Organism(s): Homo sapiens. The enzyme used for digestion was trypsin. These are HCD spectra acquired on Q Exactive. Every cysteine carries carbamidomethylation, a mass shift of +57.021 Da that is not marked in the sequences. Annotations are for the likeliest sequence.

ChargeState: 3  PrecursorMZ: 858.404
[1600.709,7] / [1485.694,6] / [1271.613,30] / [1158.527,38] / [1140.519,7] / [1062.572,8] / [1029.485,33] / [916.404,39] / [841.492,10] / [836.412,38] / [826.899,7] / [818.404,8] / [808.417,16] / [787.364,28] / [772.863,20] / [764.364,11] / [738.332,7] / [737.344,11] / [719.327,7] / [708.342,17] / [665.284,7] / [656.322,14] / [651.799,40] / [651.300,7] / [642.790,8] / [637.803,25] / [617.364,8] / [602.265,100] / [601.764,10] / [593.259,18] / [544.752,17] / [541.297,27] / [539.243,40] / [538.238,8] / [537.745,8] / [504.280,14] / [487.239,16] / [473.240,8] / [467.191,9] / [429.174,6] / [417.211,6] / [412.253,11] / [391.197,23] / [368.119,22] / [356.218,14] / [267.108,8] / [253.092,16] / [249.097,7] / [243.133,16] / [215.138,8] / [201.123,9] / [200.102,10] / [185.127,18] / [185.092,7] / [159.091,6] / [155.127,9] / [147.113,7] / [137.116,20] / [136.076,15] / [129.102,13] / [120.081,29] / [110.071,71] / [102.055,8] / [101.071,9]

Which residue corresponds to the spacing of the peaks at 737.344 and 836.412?
A residue mass of 99.068, that of valine (V), matches the observed gap of 99.068.

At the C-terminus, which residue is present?
The residue is arginine (R).

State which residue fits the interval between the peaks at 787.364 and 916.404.
With a residue mass of 129.043, glutamate (E) matches the gap of 129.040.

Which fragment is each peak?
101.07 Imm-Q | 102.06 a1 | 110.07 Imm-H | 185.13 y1 | 201.12 int. TV | 215.14 int. LE-28 | 243.13 int. LE | 253.09 int. HD | 356.22 int. LEL | 368.12 int. HDD | 412.25 y3 | 467.19 int. VHDD | 487.24 b8^2 | 539.24 b4 | 541.30 y4 | 544.75 b9^2 | 593.26 b10-18^2 | 602.27 b10^2 | 642.79 b11-18^2 | 651.80 b11^2 | 656.32 y5 | 665.28 int. PTVHDD | 708.34 b12^2 | 719.33 b6-18 | 737.34 b6 | 772.86 b13^2 | 787.36 y6 | 808.42 a7 | 818.40 b7-18 | 836.41 b7 | 916.40 y7 | 1029.49 y8 | 1140.52 y9-18 | 1158.53 y9 | 1271.61 y10

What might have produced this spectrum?
* EQR(+10)DPTVHDDVLELEMDELNR(+10), 99%